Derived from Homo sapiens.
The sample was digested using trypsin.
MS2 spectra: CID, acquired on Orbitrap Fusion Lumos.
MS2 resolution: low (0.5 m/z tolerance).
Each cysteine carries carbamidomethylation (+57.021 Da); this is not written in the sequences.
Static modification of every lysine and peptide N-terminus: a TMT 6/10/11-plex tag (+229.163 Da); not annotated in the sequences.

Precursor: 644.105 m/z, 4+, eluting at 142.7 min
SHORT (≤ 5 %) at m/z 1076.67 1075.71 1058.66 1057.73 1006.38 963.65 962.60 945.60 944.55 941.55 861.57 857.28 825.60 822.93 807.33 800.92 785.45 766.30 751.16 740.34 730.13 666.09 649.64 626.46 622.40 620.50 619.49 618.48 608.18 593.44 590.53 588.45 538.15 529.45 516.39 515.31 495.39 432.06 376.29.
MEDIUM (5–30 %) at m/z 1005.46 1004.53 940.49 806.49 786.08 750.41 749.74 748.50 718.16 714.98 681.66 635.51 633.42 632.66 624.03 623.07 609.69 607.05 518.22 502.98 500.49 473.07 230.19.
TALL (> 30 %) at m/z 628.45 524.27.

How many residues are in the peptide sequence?
Residue count: 17.

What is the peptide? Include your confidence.
IFEELTLHKPTQVM[+15.9949]PCR
Posterior probability: 0.99

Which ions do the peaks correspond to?
502.98,y8++
524.27,b9+++
607.05,b8++
619.49,b3
620.50,b3 M+1
681.66,y9++
748.50,b4
749.74,y10++
857.28,y12++
861.57,b5
962.60,b6
963.65,b6 M+1
1004.53,y8
1005.46,y8 M+1
1075.71,b7
1076.67,b7 M+1

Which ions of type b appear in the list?
b3, b4, b5, b6, b7, b8 and b9.

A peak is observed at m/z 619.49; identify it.
The ion b3 gives the peak at m/z 619.49; it corresponds to the first 3 residues (IFE), charge 1+.